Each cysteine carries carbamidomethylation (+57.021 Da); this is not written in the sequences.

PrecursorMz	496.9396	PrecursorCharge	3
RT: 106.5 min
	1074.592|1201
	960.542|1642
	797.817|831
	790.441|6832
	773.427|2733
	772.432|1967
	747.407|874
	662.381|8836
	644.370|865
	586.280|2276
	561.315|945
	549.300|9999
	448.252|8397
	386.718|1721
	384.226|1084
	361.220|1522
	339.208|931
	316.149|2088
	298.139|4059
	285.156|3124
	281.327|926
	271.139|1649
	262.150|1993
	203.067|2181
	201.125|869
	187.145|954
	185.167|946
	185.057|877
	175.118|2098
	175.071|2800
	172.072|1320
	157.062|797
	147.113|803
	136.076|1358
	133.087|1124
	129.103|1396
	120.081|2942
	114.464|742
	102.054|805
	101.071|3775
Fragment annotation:
y5	549.300
y6	662.381
y4	448.252
y7	790.441
b3-H2O	298.139
Q immonium	101.071
int NGL	285.156
a2	175.071
y7-NH3	773.427
b6	586.280
b2	203.067
y1	175.118
b3	316.149
y2	262.150
y7-H2O	772.432
y7-H2O^2+	386.718
int VNG	271.139
y9	960.542
y3	361.220
int NG	172.072
y10	1074.592
int LVNG	384.226
b2-H2O	185.057
y6-H2O	644.370
What it could be:
1) DSLVNGLQLTSVSR | 99%
Elemental formula: C62H109N19O23
Precursor error: +1.7 ppm
Share of listed intensity explained: 81%
Cleavages seen: 12 of 13
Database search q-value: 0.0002
Source protein: Alanine--glyoxylate aminotransferase 1 (AGX1, P43567)
Measured neutral mass: 1487.797 Da
Residues the ladder does not order: D1-S2

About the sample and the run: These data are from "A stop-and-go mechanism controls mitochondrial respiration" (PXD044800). Material from Saccharomyces cerevisiae was analysed. The sample: material: mitochondria. Digest: trypsin. Spectra were acquired on Orbitrap Exploris 480.